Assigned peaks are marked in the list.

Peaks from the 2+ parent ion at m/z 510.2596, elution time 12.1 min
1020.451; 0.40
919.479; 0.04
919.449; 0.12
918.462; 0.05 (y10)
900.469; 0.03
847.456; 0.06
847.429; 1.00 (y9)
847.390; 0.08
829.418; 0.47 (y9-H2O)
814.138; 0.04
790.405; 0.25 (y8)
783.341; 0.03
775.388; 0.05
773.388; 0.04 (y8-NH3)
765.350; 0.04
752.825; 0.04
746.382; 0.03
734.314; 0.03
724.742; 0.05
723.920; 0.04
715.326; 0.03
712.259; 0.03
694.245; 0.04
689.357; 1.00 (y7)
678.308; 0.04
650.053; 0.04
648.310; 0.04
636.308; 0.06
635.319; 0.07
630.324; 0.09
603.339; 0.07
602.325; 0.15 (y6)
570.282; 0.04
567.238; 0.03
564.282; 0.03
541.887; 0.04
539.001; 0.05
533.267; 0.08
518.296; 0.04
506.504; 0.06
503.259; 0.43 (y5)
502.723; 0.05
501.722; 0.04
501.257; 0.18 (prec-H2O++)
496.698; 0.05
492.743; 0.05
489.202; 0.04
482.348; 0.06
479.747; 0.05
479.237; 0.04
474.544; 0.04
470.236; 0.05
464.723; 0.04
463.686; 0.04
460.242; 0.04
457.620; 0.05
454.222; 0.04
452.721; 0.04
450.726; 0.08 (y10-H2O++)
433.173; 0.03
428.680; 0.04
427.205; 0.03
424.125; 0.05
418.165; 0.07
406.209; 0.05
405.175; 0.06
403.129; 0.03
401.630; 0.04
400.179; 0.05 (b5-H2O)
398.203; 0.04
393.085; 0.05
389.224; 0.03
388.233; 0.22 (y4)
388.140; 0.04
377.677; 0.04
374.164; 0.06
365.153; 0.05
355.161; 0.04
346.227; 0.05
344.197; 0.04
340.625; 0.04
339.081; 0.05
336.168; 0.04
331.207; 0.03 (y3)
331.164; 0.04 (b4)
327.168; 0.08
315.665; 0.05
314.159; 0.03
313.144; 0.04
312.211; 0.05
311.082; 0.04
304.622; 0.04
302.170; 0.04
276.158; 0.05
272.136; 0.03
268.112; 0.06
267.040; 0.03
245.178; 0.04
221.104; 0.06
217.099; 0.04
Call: TAGTSVN[Deamidated]GGVR
Reliability: 99%
Intensity explained: 48%
Bonds covered: 8 of 10
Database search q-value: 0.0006
Source protein: TonB-dependent receptor (CCNA_00138, A0A0H3C625)
Taxon: Caulobacter vibrioides
Precursor neutral mass: 1018.505 Da

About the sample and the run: The sample under study is from Caulobacter vibrioides NA1000. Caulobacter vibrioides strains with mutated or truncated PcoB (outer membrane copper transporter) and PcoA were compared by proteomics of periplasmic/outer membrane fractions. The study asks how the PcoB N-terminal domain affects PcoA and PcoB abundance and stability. The sample: strain: NA1000; medium: PYE. Protein cleavage by trypsin. Mass spectrometer used: timsTOF Pro.